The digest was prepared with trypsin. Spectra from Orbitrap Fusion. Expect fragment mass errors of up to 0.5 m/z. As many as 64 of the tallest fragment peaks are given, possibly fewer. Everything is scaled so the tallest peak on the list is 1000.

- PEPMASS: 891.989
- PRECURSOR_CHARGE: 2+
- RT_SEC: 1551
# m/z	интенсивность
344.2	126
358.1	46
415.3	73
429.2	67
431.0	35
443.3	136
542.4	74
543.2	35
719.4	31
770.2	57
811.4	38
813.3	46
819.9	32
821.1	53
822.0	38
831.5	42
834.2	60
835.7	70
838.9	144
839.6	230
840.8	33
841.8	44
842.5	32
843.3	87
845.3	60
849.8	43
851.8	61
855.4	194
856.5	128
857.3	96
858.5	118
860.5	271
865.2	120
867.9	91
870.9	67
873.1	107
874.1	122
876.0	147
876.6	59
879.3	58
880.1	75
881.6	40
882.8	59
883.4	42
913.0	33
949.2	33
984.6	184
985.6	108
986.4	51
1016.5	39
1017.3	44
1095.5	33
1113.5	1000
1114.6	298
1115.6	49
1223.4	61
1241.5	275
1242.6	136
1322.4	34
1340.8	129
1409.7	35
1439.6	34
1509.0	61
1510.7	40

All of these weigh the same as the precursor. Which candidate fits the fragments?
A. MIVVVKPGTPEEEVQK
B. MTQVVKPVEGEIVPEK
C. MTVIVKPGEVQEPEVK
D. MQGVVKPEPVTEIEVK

MIVVVKPGTPEEEVQK, choice A. Ion matches (b and y): 12 for A, 1 for B, 0 for C and 0 for D.

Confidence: confident, 99%
Peak annotations: y7 = 858.5; y9 = 1016.5; y10 = 1113.5; y11 = 1241.5; y12 = 1340.8; b3 = 344.2; b4 = 443.3; b5 = 542.4; b13 = 1409.7; b14 = 1509.0; a4 = 415.3; b5 13C = 543.2; y10 13C = 1114.6; y11 13C = 1242.6